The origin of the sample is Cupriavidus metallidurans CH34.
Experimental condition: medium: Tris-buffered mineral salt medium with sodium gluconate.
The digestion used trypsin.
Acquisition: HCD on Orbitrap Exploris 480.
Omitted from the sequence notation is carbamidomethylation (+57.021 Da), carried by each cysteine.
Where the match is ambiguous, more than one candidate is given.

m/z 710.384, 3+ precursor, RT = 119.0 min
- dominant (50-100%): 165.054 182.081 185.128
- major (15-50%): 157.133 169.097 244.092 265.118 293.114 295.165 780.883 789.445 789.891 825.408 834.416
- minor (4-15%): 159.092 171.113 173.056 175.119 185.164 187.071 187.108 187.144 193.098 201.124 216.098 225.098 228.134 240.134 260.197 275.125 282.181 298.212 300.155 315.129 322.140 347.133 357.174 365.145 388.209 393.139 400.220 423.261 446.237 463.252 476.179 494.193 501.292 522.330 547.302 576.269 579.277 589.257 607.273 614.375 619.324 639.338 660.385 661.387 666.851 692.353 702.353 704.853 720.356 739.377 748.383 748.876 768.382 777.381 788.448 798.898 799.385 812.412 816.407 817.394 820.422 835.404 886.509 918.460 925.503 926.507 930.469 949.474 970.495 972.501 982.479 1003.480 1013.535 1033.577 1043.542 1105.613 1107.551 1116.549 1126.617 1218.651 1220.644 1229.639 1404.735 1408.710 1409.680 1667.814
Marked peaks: 260.20 is y2 +LK, 423.26 is y3 +Y, 522.33 is y4 +V, 886.51 is y7 +QHV, 1033.58 is y8 +F, 1218.65 is y10 +NA, 1404.74 is y12 +DA, 185.13 is b2 +LA, 298.21 is b3 +L, 157.13 is a2
Best candidate: LALADGAIDANAFQHVVYLK, probable
Modified residues: none | Formula: C98H153N25O28 | Calculated monoisotopic mass: 2128.1317 Da | Bonds covered: 9 of 19 | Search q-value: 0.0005 | Protein's organism: Cupriavidus metallidurans | Specificity: one end was not made by the enzyme | Stretches of unproven order: L1-A2, A4-I8, D9-A10, N11-A12, Q14-V16, L19-K20